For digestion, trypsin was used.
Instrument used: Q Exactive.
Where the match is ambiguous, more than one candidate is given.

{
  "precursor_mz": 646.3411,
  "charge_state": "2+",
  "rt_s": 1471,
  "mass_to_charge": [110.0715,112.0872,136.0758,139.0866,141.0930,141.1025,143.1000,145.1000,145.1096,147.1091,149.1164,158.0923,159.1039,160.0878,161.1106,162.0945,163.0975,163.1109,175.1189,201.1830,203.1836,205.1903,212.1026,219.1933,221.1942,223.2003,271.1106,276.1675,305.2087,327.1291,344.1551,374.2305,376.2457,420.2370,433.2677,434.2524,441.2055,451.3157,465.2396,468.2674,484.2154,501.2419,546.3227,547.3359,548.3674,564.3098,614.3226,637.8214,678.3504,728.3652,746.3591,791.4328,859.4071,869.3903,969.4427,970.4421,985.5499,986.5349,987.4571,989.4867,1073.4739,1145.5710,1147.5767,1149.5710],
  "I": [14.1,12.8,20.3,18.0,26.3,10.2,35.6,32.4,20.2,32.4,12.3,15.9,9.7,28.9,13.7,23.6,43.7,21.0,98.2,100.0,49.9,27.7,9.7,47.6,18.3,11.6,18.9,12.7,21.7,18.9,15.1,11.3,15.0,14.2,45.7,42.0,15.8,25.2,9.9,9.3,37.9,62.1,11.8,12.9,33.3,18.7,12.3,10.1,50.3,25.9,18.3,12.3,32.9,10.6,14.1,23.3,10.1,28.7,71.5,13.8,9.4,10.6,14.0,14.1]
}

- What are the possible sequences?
  (itraq8)-QMNIPGGDR
Est. probability: 98%

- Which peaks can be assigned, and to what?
  175.12 = y1 | 501.24 = y5 | 614.32 = y6 | 728.37 = y7 | 859.41 = y8 | 433.27 = b1 | 564.31 = b2 | 678.35 = b3 | 791.43 = b4 | 158.09 = y1-17 | 484.22 = y5-17 | 637.82 = p-17^2 | 212.10 = PGG internal | 327.13 = PGGD internal | 112.09 = imm(R-17) | 305.21 = tag ion

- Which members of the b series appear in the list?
  b1, b2, b3 and b4.